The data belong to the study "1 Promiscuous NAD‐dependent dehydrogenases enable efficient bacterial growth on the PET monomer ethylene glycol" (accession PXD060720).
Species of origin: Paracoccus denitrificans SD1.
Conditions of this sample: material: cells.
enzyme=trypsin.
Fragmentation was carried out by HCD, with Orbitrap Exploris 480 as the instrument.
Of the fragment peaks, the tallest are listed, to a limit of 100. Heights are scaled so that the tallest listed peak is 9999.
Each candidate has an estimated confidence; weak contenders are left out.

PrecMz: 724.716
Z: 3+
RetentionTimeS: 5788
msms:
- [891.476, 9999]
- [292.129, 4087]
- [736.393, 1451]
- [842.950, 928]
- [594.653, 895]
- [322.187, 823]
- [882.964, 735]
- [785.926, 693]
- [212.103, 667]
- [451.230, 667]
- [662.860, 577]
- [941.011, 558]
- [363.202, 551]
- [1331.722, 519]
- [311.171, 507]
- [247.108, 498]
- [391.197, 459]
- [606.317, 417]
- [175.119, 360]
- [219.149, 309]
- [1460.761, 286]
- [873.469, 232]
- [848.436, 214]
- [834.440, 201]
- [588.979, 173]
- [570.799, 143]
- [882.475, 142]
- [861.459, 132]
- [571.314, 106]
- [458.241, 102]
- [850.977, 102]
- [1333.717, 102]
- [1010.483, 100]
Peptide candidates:
1. SGFVPNVFLALAHRPDEFR (0.99)
PTMs: none; Calculated monoisotopic mass: 2171.1276 Da; Protein's organism: Paracoccus denitrificans; Precursor neutral mass: 2171.126 Da
Matched peaks:
y1 175.119
y2 322.187
y3 451.230
y9 2+ 570.799
y10 2+ 606.317
y11 2+ 662.860
y12 2+ 736.393
y13 2+ 785.926
y14 2+ 842.950
y15 2+ 891.476
y16 2+ 941.011
b3 292.129
b4 391.197
b8 848.436
b16 2+ 861.459
y8-NH3 1010.483
y14-NH3 2+ 834.440
y15-H2O 2+ 882.475
y15-NH3 2+ 882.964
a4 363.202
internal PN 212.103
internal VPN 311.171
internal FVPN 458.241